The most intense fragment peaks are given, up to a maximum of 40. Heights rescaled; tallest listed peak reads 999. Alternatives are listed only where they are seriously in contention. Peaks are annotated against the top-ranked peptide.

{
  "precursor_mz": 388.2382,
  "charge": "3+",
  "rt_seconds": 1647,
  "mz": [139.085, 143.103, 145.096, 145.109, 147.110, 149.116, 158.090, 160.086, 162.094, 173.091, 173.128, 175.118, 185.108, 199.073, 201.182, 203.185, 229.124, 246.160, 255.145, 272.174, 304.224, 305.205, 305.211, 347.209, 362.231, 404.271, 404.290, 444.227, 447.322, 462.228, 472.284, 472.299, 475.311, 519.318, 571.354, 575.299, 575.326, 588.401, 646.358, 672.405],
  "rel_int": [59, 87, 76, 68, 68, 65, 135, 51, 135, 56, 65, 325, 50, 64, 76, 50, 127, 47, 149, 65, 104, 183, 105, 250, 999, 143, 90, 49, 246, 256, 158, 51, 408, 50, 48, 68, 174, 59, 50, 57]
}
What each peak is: y1 +R = 175.118, y2 +A = 246.160, y3 +T = 347.209, y4 +D = 462.228, y5 +I = 575.326, b1 +[+304.2054]-G = 362.231, b2 +I = 475.311, b3 +L = 588.401, y1-NH3 = 158.090, y4-H2O = 444.227, a2 = 447.322, TA-CO internal = 145.096, TA internal = 173.091, tag ion = 305.211
Proposed sequence: [+304.2054]-GILIDTAR (near certain)
Mods: an iTRAQ 8-plex tag on the N-terminus | Chemical formula: C44[13C]7H91N14[15N]O15 | Calculated monoisotopic mass: 1161.7024 Da | Precursor error: -8.3 ppm | Explained intensity: 59% | Backbone bonds with an ion: 7 of 7 | Observed mass: 1161.693 Da | Order taken from the database: none

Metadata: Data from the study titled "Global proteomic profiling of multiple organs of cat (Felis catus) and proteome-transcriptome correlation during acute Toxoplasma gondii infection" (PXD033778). The sample was taken from Felis catus. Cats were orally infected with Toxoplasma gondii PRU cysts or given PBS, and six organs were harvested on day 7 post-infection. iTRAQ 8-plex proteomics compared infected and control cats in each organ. Recorded for this sample: time: 7 days post-infection. The protein sample was treated with trypsin for digestion. Spectrometer: TripleTOF 5600.